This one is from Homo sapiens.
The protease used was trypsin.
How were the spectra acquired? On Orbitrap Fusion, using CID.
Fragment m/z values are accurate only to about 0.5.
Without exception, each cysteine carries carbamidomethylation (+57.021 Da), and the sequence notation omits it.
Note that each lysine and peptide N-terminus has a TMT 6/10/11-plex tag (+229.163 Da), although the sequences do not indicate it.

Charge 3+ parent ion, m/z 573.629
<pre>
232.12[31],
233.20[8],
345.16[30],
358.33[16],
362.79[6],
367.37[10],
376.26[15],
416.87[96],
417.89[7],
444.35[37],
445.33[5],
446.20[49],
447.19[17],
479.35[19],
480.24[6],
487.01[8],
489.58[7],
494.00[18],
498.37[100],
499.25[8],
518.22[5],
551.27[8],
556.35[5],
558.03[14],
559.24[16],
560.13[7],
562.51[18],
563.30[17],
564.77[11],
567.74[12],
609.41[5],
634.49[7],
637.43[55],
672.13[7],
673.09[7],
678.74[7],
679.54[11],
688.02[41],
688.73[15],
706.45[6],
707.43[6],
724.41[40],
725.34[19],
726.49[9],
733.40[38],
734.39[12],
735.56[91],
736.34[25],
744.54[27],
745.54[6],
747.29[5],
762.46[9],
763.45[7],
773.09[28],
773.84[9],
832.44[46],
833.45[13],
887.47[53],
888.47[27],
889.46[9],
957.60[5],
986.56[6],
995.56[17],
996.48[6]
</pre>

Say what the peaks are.
232.12 -> y2, 345.16 -> y3, 362.79 -> y6 2+, 367.37 -> b6 2+, 416.87 -> b7 2+, 444.35 -> y7 2+, 446.20 -> y4, 447.19 -> y4 iso1, 494.00 -> y8 2+, 498.37 -> b8 2+, 518.22 -> b4, 558.03 -> y9 2+, 559.24 -> y5-H2O, 560.13 -> y5-H2O iso1, 567.74 -> precursor-H2O 3+, 637.43 -> b10 2+, 688.02 -> b11 2+, 706.45 -> y6-H2O, 724.41 -> y6, 725.34 -> y6 iso1, 733.40 -> b6, 734.39 -> b6 iso1, 735.56 -> b12-H2O 2+, 744.54 -> b12 2+, 773.09 -> b13 2+, 832.44 -> b7, 833.45 -> b7 iso1, 887.47 -> y7, 888.47 -> y7 iso1, 986.56 -> y8, 995.56 -> b8, 996.48 -> b8 iso1

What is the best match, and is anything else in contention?
1) SGGSSQVYFMTLGR (prob. 0.99)

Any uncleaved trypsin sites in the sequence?
Zero.

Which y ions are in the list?
y2, y3, y4, y6, y7, y8 and y9.